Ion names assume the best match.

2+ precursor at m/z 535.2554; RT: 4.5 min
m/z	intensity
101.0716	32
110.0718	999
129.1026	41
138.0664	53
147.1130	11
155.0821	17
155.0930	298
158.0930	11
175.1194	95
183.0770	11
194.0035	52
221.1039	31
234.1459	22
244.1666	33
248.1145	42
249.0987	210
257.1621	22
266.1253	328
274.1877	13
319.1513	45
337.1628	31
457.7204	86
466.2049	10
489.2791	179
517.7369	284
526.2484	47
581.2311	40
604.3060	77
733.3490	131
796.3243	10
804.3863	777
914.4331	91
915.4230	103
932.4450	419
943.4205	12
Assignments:
mz,ion
175.12,y1
274.19,y2
489.28,y4
604.31,y5
733.35,y6
804.39,y7
932.45,y8
266.13,b2
337.16,b3
466.20,b4
581.23,b5
796.32,b7
158.09,y1-NH3
257.16,y2-NH3
914.43,y8-H2O
915.42,y8-NH3
457.72,y8-H2O++
248.11,b2-H2O
249.10,b2-NH3
319.15,b3-H2O
526.25,precursor-H2O++
101.07,Q immonium
110.07,H immonium
Peptide: HQAEDSQVR
Certainty: 99%
Mods: none
Bonds covered: 7 of 8
From protein: Alpha-2-macroglobulin-like protein 1 (A2ML1, A8K2U0)

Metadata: The origin of the sample is Homo sapiens. Experimental condition: material: saliva; clinical group: healthy. The method of fragmentation was HCD.